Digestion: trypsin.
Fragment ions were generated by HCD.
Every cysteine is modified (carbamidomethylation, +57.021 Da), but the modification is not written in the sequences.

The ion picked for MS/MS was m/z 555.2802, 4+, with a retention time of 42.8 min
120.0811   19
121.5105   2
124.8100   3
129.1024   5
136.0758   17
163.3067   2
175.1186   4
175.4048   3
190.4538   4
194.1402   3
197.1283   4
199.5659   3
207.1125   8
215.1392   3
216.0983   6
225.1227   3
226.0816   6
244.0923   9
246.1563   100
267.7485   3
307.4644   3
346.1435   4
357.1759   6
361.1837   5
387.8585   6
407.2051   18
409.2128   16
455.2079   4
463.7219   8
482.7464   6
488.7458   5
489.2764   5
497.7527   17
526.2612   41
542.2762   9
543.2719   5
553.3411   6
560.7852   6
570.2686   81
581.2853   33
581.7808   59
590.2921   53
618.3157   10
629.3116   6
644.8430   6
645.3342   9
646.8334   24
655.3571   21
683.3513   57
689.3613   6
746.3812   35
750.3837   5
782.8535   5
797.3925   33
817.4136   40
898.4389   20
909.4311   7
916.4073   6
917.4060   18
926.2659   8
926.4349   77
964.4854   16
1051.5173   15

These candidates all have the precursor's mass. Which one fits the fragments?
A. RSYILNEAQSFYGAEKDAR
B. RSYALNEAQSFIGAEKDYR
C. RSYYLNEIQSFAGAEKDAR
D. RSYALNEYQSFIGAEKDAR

The peptide is RSYYLNEIQSFAGAEKDAR (C).

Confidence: 99%
Peak annotations: 120.0811 is immonium F | 136.0758 is immonium Y | 175.1186 is y1 | 216.0983 is internal-QS | 226.0816 is internal-NE-H2O | 244.0923 is internal-NE | 246.1563 is y2 | 357.1759 is internal-LNE | 361.1837 is y3 | 407.2051 is b3 | 409.2128 is y8^2 | 455.2079 is b7-NH3^2 | 463.7219 is b7^2 | 482.7464 is y9^2 | 489.2764 is y4 | 526.2612 is y10^2 | 542.2762 is a4 | 570.2686 is b4 | 581.2853 is y11-H2O^2 | 581.7808 is y11-NH3^2 | 590.2921 is y11^2 | 618.3157 is y5 | 646.8334 is y12^2 | 655.3571 is a5 | 683.3513 is b5 | 689.3613 is y6 | 746.3812 is y7 | 797.3925 is b6 | 817.4136 is y8 | 898.4389 is a7 | 926.4349 is b7 | 964.4854 is y9 | 1051.5173 is y10